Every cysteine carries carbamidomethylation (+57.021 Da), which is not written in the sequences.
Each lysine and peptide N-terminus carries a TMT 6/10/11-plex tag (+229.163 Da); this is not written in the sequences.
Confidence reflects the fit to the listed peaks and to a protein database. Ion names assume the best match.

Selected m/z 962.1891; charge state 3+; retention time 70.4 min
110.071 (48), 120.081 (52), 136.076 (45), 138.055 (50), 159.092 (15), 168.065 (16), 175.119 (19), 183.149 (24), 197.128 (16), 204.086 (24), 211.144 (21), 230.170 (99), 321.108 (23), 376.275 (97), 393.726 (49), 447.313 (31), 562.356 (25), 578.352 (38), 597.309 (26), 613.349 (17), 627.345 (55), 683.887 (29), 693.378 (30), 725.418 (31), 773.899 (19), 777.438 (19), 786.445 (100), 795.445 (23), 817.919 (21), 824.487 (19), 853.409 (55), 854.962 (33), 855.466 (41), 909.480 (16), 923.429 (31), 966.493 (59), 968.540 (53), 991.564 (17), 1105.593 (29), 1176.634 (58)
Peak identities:
- 376.275: y1
- 447.313: y2
- 578.352: y3
- 693.378: y4
- 853.409: y5
- 966.493: y6
- 1176.634: y8
- 786.445: b4
- 393.726: b4(2+)
- 627.345: b9(2+)
- 683.887: b10(2+)
- 854.962: b13(2+)
- 183.149: PI-28 internal
- 197.128: PV internal
- 211.144: PI internal
- 159.092: immonium W
- 230.170: tag ion
- 855.466: b13(2+)+i
Ranked matches:
  RWVDPSSPVLLNDPILCDMAK (confident, 99%)
Elemental formula: C123[13C]8H212N30[15N]2O36S2
Calculated mass: 2883.5393 Da
Error: +2.2 ppm
Cleavages seen: 10 of 20
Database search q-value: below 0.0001
Source protein: Aldo-keto reductase family 1, member C19 (Akr1c19, G3X9Y6)
Organism: Mus musculus
Precursor neutral mass: 2883.545 Da
Order taken from the database: R1-D4, P5-V9, L11-D13, P14-I15

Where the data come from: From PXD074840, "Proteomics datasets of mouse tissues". The sample analysed here came from Mus musculus. Experimental condition: strain: C57BL/6N; sex: male and female mixed in TMT set. Cleavage enzyme: trypsin. The instrument was Orbitrap Exploris 240, and the fragmentation method was HCD.